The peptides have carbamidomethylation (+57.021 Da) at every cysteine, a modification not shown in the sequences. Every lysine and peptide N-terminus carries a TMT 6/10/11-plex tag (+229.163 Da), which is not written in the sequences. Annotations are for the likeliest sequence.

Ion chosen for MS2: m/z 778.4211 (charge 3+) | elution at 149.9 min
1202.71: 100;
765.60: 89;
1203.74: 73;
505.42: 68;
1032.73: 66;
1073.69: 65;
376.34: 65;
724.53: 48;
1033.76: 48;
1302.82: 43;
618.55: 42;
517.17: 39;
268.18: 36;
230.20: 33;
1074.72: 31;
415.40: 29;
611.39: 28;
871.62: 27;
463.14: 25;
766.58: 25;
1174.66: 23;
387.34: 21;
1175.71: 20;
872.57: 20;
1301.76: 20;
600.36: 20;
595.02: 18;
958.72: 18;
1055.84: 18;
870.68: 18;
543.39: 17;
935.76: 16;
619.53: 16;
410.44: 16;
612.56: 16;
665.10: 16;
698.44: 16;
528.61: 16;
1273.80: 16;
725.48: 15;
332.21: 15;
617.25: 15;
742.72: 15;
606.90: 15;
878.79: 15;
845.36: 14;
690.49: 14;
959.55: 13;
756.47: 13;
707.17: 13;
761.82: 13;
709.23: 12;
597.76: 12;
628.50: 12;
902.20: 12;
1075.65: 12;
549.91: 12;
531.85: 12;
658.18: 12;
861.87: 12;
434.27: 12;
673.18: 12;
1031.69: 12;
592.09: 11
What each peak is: {"y1": 376.34, "y2": 505.42, "y7(2+)": 517.17, "b2": 611.39, "y3": 618.55, "y3 M+1": 619.53, "b3": 724.53, "b3 M+1": 725.48, "y4": 765.60, "y4 M+1": 766.58, "b4": 871.62, "b4 M+1": 872.57, "y5": 878.79, "y6": 935.76, "b5": 958.72, "b5 M+1": 959.55, "y7": 1032.73, "y7 M+1": 1033.76, "b6": 1073.69, "b6 M+1": 1074.72, "b7": 1202.71, "b7 M+1": 1203.74, "b8": 1301.76}
Proposed peptide: YW(+31.99)LFSDEVPGLFIEK (confidence 0.85)
Molecular formula: C107[13C]8H167N19[15N]2O30; Theoretical neutral mass: 2332.2397 Da; Intensity explained: 57%; Cleavages seen: 13 of 14; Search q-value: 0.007; Protein's organism: Homo sapiens; Measured neutral mass: 2332.241 Da; Residues whose order the peaks leave open: Y1-W2

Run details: Sampled organism(s): Homo sapiens. Digestion protease: trypsin. Fragmentation: HCD; instrument: Orbitrap Fusion. Expect fragment mass errors of up to 0.5 m/z.